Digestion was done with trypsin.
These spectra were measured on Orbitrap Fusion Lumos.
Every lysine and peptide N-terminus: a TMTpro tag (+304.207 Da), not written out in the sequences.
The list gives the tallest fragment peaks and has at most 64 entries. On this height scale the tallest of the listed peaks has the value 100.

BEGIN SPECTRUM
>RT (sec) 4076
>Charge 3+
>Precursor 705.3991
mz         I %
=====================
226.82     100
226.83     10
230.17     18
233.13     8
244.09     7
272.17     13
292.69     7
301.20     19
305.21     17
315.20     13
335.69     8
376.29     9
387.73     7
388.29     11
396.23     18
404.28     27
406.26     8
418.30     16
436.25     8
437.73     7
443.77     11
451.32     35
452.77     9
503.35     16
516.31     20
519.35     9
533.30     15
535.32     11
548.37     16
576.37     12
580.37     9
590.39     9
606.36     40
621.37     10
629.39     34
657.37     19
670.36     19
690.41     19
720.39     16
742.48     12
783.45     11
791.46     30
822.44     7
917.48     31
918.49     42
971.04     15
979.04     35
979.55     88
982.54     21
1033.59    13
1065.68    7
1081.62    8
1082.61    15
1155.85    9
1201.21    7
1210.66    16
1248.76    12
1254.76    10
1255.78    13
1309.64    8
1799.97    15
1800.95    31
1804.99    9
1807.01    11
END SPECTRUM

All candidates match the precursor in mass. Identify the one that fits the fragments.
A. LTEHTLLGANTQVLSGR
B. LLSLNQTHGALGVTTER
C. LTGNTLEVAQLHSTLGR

LTGNTLEVAQLHSTLGR, labeled C. Number of matched b and y ions: 2 for A, 2 for B and 13 for C.

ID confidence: almost certain
What each peak is: {"791.46": "b5", "982.54": "y9", "690.41": "b4", "670.36": "y6", "305.21": "cleaved tag", "418.30": "b1", "548.37": "a3", "1210.66": "y11", "533.30": "y5", "1033.59": "b7", "576.37": "b3", "783.45": "y7", "519.35": "b2", "1081.62": "y10", "335.69": "y6^2"}